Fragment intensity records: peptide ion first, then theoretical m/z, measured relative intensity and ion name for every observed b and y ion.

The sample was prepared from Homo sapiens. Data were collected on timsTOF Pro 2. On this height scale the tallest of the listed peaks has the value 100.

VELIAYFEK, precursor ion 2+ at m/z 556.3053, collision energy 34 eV
> 229.118 39 "b(2)",
> 276.155 100 "y(2)",
> 423.224 45 "y(3)",
> 586.287 31 "y(4)",
> 657.324 32 "y(5)",
> 770.408 6 "y(6)",
> 883.492 33 "y(7)",
> 965.498 24 "b(8)",
> 1012.535 42 "y(8)"

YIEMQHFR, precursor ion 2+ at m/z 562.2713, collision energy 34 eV
> 322.187 9 "y(2)",
> 406.197 63 "b(3)",
> 459.246 62 "y(3)",
> 587.305 100 "y(4)",
> 718.345 59 "y(5)",
> 847.388 80 "y(6)",
> 960.472 20 "y(7)"

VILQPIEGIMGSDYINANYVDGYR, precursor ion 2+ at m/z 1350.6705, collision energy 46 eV
> 454.302 100 "b(4)",
> 551.355 90 "b(5)",
> 772.362 91 "y(6)",
> 793.482 66 "b(7)",
> 850.503 41 "b(8)",
> 1094.628 60 "b(10)",
> 1184.569 29 "y(10)"

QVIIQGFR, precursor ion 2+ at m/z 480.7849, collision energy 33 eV
> 379.209 32 "y(3)",
> 507.267 42 "y(4)",
> 620.352 51 "y(5)",
> 733.436 100 "y(6)",
> 832.504 20 "y(7)"

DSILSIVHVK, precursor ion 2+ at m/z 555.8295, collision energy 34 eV
> 203.066 35 "b(2)",
> 316.150 86 "b(3)",
> 383.240 100 "y(3)",
> 429.234 47 "b(4)",
> 482.309 51 "y(4)",
> 595.393 34 "y(5)",
> 682.425 86 "y(6)",
> 728.419 16 "b(7)",
> 795.509 93 "y(7)",
> 865.478 35 "b(8)",
> 908.593 39 "y(8)"

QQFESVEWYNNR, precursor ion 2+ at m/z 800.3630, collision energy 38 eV
> 566.268 55 "y(4)",
> 620.267 8 "b(5)",
> 719.336 100 "b(6)",
> 752.347 62 "y(5)",
> 881.390 43 "y(6)",
> 1067.490 34 "y(8)",
> 1196.533 59 "y(9)"

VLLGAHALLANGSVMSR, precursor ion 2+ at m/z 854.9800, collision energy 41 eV
> 591.361 67 "b(6)",
> 662.398 90 "b(7)",
> 750.356 68 "y(7)",
> 775.482 100 "b(8)",
> 821.393 63 "y(8)",
> 888.567 23 "b(9)",
> 1047.562 90 "y(10)",
> 1383.716 16 "y(14)"

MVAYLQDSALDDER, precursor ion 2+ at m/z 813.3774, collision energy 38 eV
> 231.116 100 "b(2)",
> 302.153 25 "b(3)",
> 419.188 45 "y(3)",
> 465.217 51 "b(4)",
> 534.215 46 "y(4)",
> 578.301 32 "b(5)",
> 647.299 76 "y(5)",
> 706.359 37 "b(6)",
> 718.337 64 "y(6)",
> 805.369 21 "y(7)",
> 821.386 36 "b(7)",
> 908.418 18 "b(8)",
> 920.396 44 "y(8)",
> 979.455 18 "b(9)",
> 1048.454 68 "y(9)",
> 1161.538 88 "y(10)",
> 1324.602 30 "y(11)",
> 1395.639 30 "y(12)"

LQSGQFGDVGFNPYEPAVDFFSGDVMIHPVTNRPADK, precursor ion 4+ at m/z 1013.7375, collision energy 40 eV
> 242.150 56 "b(2)",
> 329.182 45 "b(3)",
> 386.203 60 "b(4)",
> 514.262 55 "b(5)",
> 661.330 55 "b(6)",
> 718.352 52 "b(7)",
> 739.401 36 "y(13)++",
> 825.425 67 "y(15)++",
> 833.379 35 "b(8)",
> 868.941 50 "y(16)++",
> 932.447 50 "b(9)",
> 942.475 50 "y(17)++",
> 989.469 32 "b(10)",
> 997.543 49 "y(9)",
> 1016.009 39 "y(18)++",
> 1073.523 50 "y(19)++",
> 1123.057 69 "y(20)++",
> 1134.601 44 "y(10)",
> 1136.537 16 "b(11)",
> 1207.102 100 "y(22)++",
> 1247.686 17 "y(11)",
> 1250.580 42 "b(12)",
> 1271.623 32 "y(23)++",
> 1532.237 48 "y(27)++",
> 1639.739 45 "b(15)"

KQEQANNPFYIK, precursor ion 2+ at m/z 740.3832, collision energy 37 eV
> 260.197 61 "y(2)",
> 423.260 49 "y(3)",
> 514.262 62 "b(4)",
> 667.381 64 "y(5)",
> 699.342 61 "b(6)",
> 781.424 47 "y(6)",
> 813.385 100 "b(7)",
> 966.504 48 "y(8)",
> 1057.506 58 "b(9)",
> 1094.563 29 "y(9)",
> 1220.569 27 "b(10)",
> 1223.605 71 "y(10)",
> 1333.654 10 "b(11)",
> 1351.664 54 "y(11)"

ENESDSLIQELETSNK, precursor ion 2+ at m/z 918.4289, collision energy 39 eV
> 373.135 100 "b(3)",
> 449.235 75 "y(4)",
> 578.278 36 "y(5)",
> 691.362 55 "y(6)",
> 775.310 47 "b(7)",
> 948.463 39 "y(8)",
> 1061.547 42 "y(9)",
> 1145.496 65 "b(10)",
> 1174.631 46 "y(10)",
> 1261.663 66 "y(11)",
> 1376.690 93 "y(12)"

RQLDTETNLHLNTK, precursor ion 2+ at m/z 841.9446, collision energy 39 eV
> 475.287 84 "y(4)",
> 513.278 69 "b(4)",
> 614.326 96 "b(5)",
> 844.416 100 "b(7)",
> 1170.611 31 "y(10)",
> 1208.602 90 "b(10)"

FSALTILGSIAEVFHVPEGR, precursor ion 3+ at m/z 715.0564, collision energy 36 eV
> 458.236 65 "y(4)",
> 755.904 55 "y(14)++",
> 812.446 27 "y(15)++",
> 841.432 100 "y(7)",
> 940.500 47 "y(8)",
> 1069.542 27 "y(9)",
> 1140.580 34 "y(10)"